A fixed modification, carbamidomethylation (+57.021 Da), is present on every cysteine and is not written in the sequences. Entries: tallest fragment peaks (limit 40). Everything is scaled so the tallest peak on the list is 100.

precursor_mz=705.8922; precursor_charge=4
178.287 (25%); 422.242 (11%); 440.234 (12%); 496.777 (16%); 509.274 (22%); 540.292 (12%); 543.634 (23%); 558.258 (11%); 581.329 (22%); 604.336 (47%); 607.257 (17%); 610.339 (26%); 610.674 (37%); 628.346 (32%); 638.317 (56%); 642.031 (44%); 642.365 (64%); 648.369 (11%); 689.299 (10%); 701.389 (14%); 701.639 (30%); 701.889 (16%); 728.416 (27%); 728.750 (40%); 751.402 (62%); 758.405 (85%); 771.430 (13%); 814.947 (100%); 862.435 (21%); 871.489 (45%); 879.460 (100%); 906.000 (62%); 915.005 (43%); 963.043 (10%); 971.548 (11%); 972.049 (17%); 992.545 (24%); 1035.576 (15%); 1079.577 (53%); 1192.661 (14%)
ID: no confident match

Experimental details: Sampled organism(s): Escherichia coli. The sample: fraction: peptide SEC fraction 7. Cleavage enzyme: trypsin. Acquired on Orbitrap Fusion Lumos with HCD.